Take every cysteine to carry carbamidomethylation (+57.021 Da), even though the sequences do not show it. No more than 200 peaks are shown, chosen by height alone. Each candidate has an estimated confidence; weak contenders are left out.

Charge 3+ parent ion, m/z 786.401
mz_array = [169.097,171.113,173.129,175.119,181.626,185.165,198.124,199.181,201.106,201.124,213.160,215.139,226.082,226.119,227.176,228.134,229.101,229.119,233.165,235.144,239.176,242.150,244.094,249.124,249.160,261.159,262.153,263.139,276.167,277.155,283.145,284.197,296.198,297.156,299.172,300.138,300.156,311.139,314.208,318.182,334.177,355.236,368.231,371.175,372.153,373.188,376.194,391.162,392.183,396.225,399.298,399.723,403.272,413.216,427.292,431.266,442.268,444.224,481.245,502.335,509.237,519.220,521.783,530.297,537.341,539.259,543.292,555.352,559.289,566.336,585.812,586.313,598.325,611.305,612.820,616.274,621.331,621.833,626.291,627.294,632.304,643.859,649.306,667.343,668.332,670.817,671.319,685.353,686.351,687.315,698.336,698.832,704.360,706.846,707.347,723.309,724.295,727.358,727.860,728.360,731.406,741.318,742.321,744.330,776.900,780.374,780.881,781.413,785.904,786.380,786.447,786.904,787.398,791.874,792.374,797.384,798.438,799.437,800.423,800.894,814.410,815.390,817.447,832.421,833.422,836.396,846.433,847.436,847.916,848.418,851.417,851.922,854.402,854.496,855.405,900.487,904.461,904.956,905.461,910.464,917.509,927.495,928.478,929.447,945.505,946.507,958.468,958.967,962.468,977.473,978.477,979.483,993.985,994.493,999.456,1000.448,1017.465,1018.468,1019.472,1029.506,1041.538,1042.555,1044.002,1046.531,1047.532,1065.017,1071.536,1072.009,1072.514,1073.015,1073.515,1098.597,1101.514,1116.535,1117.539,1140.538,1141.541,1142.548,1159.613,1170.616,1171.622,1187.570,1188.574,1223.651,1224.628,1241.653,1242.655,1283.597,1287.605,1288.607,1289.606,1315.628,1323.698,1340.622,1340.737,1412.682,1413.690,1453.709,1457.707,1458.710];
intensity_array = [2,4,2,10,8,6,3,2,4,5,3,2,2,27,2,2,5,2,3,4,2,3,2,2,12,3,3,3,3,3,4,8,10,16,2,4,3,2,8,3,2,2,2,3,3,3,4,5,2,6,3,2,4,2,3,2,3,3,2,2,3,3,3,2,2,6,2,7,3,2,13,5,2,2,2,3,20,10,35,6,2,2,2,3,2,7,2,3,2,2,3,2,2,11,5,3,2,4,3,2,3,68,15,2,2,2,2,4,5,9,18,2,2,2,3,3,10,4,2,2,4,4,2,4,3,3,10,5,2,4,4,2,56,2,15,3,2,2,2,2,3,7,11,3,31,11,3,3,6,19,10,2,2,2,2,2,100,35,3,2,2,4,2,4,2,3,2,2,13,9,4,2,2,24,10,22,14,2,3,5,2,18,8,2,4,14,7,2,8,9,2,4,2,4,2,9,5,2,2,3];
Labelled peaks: y1 +R (175.119) | y2 +S (262.153) | y3 +N (376.194) | y4 +Y (539.259) | y5 +S (626.291) | y6 +D (741.318) | y7 +I (854.402) | y8 +Y (1017.465) | y8 2+ (509.237) | y9 +V (1116.535) | y10 +A (1187.570) | y11 +Q (1315.628) | y12 +P (1412.682) | y12 2+ (706.846) | y13 2+ +F (780.374) | b2 +IS (201.124) | b3 +L (314.208) | b4 +L (427.292) | b5 +Q (555.352) | b7 +NE (798.438) | b8 +F (945.505) | b9 +P (1042.555) | b10 +Q (1170.616) | b11 +A (1241.653) | y6-H2O (723.309) | y6-NH3 (724.295) | y7-H2O (836.396) | y8-H2O (999.456) | y12-NH3 2+ (698.336) | b3-H2O (296.198) | b5-H2O (537.341) | b7-NH3 (781.413) | b8-H2O (927.495) | b8-NH3 (928.478) | b11-H2O (1223.651) | b11-NH3 (1224.628) | b12-NH3 (1323.698) | a2 (173.129) | a4 (399.298) | a8 (917.509) | int PQ-CO (198.124) | int LL-CO (199.181) | int NE-H2O (226.082) | int PQ (226.119) | int LL (227.176) | int ID (229.119) | int VY-CO (235.144) | int LQ (242.150) | int NE (244.094) | int YI-CO (249.160) | int VY (263.139) | int YI (277.155) | int PQA (297.156) | int QAV (299.172) | int AVY (334.177) | int LLQ (355.236) | int QNE (372.153) | int FPQ (373.188) | int NEF (391.162) | int YID (392.183) | int PQAV (396.225) | int SLLQ (442.268) | int FPQA (444.224) | int QNEF (519.220) | int PQAVY (559.289) | y5 isotope (627.294) | y12-NH3 2+ isotope (698.832) | y12 2+ isotope (707.347) | y6 isotope (742.321) | y13 2+ isotope (780.881) | b7 isotope (799.437) | y7 isotope (855.405) | b8 isotope (946.507) | y8 isotope (1018.468) | y8 2nd isotope (1019.472) | y9 isotope (1117.539) | b10 isotope (1171.622) | y10 isotope (1188.574) | b11 isotope (1242.655) | y12 isotope (1413.690)
Potential peptides:
- ISLLQNEFPQAVYIDSYNSR: 99%
Formula: C106H161N27O34; Calculated mass: 2356.1699 Da; Intensity explained: 61%; Backbone bonds with an ion: 17 of 19; Measured neutral mass: 2356.181 Da
Probable co-eluting peptide: IGLFYMDNDLITR/2 at m/z 785.90, with b2 (171.113) | y2 (276.167) | b3 (284.197) | b4 (431.266) | y4 (502.335) | y6 (731.406) | y7 (846.433) | y8 (977.473) | y9 (1140.538) | y10 (1287.605) | y12 (1457.707)

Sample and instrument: Derived from Cricetulus griseus. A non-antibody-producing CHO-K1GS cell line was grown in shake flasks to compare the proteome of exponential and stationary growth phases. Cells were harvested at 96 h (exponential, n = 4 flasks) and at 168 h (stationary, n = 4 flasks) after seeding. Recorded for this sample: strain: CHO-K1GS (non-antibody producing); material: cell pellet; medium: CD FortiCHO with 4 mM L-glutamine; treatment: cycloheximide before harvest; dose: 100 µg/ml for 5 min; time: 96 h (exponential phase). For digestion, trypsin was used. The fragmentation method was HCD, and the measurements were made on Orbitrap Eclipse.